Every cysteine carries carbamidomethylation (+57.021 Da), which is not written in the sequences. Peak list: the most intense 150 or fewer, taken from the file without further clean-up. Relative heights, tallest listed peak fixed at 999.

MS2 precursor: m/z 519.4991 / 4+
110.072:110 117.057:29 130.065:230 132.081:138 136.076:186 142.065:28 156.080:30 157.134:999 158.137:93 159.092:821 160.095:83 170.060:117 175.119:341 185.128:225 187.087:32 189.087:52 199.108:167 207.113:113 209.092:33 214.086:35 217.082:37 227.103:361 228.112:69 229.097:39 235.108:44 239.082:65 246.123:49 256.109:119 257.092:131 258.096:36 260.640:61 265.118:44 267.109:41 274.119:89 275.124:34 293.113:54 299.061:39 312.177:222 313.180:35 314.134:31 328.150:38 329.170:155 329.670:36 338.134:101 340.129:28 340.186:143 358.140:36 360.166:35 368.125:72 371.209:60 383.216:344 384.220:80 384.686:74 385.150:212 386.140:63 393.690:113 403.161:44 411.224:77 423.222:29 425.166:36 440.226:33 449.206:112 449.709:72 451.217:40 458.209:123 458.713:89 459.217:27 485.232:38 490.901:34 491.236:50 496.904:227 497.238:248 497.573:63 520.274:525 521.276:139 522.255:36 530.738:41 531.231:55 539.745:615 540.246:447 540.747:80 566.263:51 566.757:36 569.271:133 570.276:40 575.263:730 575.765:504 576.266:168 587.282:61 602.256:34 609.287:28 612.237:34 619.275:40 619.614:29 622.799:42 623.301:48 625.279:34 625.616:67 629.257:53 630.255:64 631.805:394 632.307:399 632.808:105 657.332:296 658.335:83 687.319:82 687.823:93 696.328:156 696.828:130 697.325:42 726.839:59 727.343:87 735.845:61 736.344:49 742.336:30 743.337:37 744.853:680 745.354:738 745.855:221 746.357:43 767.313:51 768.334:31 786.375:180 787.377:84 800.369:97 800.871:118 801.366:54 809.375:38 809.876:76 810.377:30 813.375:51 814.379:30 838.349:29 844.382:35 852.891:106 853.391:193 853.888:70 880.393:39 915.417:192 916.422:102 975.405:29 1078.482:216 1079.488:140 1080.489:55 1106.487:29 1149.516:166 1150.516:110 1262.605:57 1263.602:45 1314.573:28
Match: AIWSQ(+0.98)PELAYEEHHAHR
ID confidence: high
Theoretical neutral mass: 2073.9657 Da
Mass error: +0.8 ppm
Measured neutral mass: 2073.967 Da
What each peak is: y1 at 175.119 | y2 at 312.177 | y3 at 383.216 | y4(2+) at 260.640 | y5 at 657.332 | y5(2+) at 329.170 | y6 at 786.375 | y6(2+) at 393.690 | y7 at 915.417 | y7(2+) at 458.209 | y8 at 1078.482 | y8(2+) at 539.745 | y8(3+) at 360.166 | y9 at 1149.516 | y9(2+) at 575.263 | y10 at 1262.605 | y10(2+) at 631.805 | y11(2+) at 696.328 | y12(2+) at 744.853 | y12(3+) at 496.904 | y13(2+) at 809.375 | y14(2+) at 852.891 | b2 at 185.128 | b3 at 371.209 | b5 at 587.282 | b7 at 813.375 | y6-H2O(2+) at 384.686 | y7-H2O(2+) at 449.206 | y8-H2O(2+) at 530.738 | y8-NH3(2+) at 531.231 | y9-H2O(2+) at 566.263 | y10-H2O(2+) at 622.799 | y11-H2O(2+) at 687.319 | y12-H2O(2+) at 735.845 | y13-H2O(2+) at 800.369 | y14-NH3(2+) at 844.382 | b4-H2O at 440.226 | b5-H2O at 569.271 | a2 at 157.134 | int. SQ(+0.98)-CO at 189.087 | int. Q(+0.98)P-CO at 199.108 | int. AY-CO at 207.113 | int. SQ(+0.98) at 217.082 | int. Q(+0.98)P at 227.103 | int. AY at 235.108 | int. WS-CO at 246.123 | int. WS-H2O at 256.109 | int. YE-CO at 265.118 | int. EH at 267.109 | int. WS at 274.119 | int. HH at 275.124 | int. YE at 293.113 | int. SQ(+0.98)P at 314.134 | int. PEL at 340.186 | int. WSQ(+0.98)-H2O at 385.150 | int. WSQ(+0.98) at 403.161 | int. PELA at 411.224 | Imm-H at 110.072 | Imm-Y at 136.076 | Imm-W at 159.092 | a2 M+1 at 158.137 | Imm-W M+1 at 160.095 | y2 M+1 at 313.180 | y5(2+) M+1 at 329.670 | y3 M+1 at 384.220 | y7-H2O(2+) M+1 at 449.709 | y7(2+) M+1 at 458.713 | y7(2+) M+2 at 459.217 | y12(3+) M+1 at 497.238 | y12(3+) M+2 at 497.573 | y8(2+) M+1 at 540.246 | y8(2+) M+2 at 540.747 | b5-H2O M+1 at 570.276 | y9(2+) M+1 at 575.765 | y9(2+) M+2 at 576.266 | y10-H2O(2+) M+1 at 623.301 | y10(2+) M+1 at 632.307 | y10(2+) M+2 at 632.808 | y5 M+1 at 658.335 | y11-H2O(2+) M+1 at 687.823 | y11(2+) M+1 at 696.828 | y11(2+) M+2 at 697.325 | y12-H2O(2+) M+1 at 736.344 | y12(2+) M+1 at 745.354 | y12(2+) M+2 at 745.855 | y12(2+) M+3 at 746.357 | y6 M+1 at 787.377 | y13-H2O(2+) M+1 at 800.871 | y13-H2O(2+) M+2 at 801.366 | b7 M+1 at 814.379 | y14(2+) M+1 at 853.391 | y14(2+) M+2 at 853.888 | y7 M+1 at 916.422 | y8 M+1 at 1079.488 | y8 M+2 at 1080.489 | y9 M+1 at 1150.516 | y10 M+1 at 1263.602

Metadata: Taxonomy: Homo sapiens. enzyme=trypsin. These are HCD spectra.